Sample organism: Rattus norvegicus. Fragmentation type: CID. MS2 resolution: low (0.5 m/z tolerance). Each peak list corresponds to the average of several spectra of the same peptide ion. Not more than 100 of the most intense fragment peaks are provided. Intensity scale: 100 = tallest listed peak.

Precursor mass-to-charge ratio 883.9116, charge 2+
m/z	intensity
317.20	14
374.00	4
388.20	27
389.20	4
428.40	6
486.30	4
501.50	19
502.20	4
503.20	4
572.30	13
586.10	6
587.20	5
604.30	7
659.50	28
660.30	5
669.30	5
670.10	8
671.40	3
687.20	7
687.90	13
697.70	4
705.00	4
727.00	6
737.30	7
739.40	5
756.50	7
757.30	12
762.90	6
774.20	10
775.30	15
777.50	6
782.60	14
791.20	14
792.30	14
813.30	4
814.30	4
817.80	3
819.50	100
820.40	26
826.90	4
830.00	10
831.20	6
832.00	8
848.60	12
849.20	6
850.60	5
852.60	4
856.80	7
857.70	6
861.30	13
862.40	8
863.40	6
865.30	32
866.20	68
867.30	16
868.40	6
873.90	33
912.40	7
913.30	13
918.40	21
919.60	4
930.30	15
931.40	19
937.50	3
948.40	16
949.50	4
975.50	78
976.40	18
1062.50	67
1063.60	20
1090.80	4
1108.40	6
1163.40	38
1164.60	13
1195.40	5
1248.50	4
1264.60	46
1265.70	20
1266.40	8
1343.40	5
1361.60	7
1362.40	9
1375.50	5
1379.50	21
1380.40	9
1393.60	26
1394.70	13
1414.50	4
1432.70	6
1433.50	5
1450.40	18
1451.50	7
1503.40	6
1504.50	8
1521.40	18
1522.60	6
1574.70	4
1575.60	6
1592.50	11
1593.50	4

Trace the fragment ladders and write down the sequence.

The precursor m/z of 883.9116 at charge 2+ translates to a neutral mass of 1765.809 Da.

Stepping through the y ions from the C-terminus, beginning from water plus a proton (19.018):
y(n) 317.20: +298.18 = a stretch that the mass alone does not identify
y(n) 388.20: +71.00 = A
y(n) 501.50: +113.30 = L/I
y(n) 572.30: +70.80 = A
y(n) 659.50: +87.20 = S
y(n) 819.50: +160.00 = perhaps C + G (order unknown)
y(n) 918.40: +98.90 = V
y(n) 975.50: +57.10 = G
y(n) 1062.50: +87.00 = S
y(n) 1163.40: +100.90 = T
y(n) 1264.60: +101.20 = T
y(n) 1393.60: +129.00 = E
Last y ion to whole peptide (MH+): 373.22 = a stretch that the mass alone does not identify

b ladder (N-terminus first), start = proton (1.007):
b(n) 374.00: +372.99 = a stretch that the mass alone does not identify
b(n) 503.20: +129.20 = E
b(n) 604.30: +101.10 = T
b(n) 849.20: +244.90 = perhaps M + N (order unknown)
b(n) 948.40: +99.20 = V
b(n) 1108.40: +160.00 = perhaps C + G (order unknown)
b(n) 1195.40: +87.00 = S
b(n) 1266.40: +71.00 = A
b(n) 1379.50: +113.10 = L/I
b(n) 1450.40: +70.90 = A
b(n) 1521.40: +71.00 = A
b(n) 1592.50: +71.10 = A
Last b ion to whole peptide (MH+, less water): 156.31 = R

Result: [372.99 Da]ETTSGV[160.00 Da]SALAAAR, incomplete where a mass is shown. Leu and Ile weigh the same, so both are written L.

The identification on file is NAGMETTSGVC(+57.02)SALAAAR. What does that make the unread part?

The gap of 372.99 is NAGM, calculated 373.142.
The gap of 160.00 is C(+57.02), calculated 160.031.
The whole peptide comes to 1765.809 Da, against 1765.809 measured.

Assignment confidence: confident
Annotation: y3 (317.20) | y4 (388.20) | y5 (501.50) | y6 (572.30) | y7 (659.50) | y8 (819.50) | y9 (918.40) | y10 (975.50) | y11 (1062.50) | y12 (1163.40) | y13 (1264.60) | y14 (1393.60) | y15 2+ (762.90) | y16 2+ (791.20) | y17 2+ (826.90) | b4 (374.00) | b5 (503.20) | b6 (604.30) | b9 (849.20) | b10 (948.40) | b11 (1108.40) | b12 (1195.40) | b13 (1266.40) | b14 (1379.50) | b15 (1450.40) | b16 (1521.40) | b17 (1592.50) | b5-NH3 (486.30) | b6-H2O (586.10) | b7-H2O (687.20) | b8-H2O (774.20) | b8-NH3 (775.30) | b10-H2O (930.30) | b10-NH3 (931.40) | b13-H2O (1248.50) | b14-H2O (1361.60) | b14-NH3 (1362.40) | b15-H2O (1432.70) | b16-NH3 (1504.50) | b17-H2O (1574.70) | b17-NH3 (1575.60) | y4 iso1 (389.20) | y8 iso1 (820.40) | y9 iso1 (919.60) | b10 iso1 (949.50) | y10 iso1 (976.40) | y11 iso1 (1063.60) | y12 iso1 (1164.60) | y13 iso1 (1265.70) | b14 iso1 (1380.40) | y14 iso1 (1394.70) | b15 iso1 (1451.50) | b16 iso1 (1522.60) | b17 iso1 (1593.50)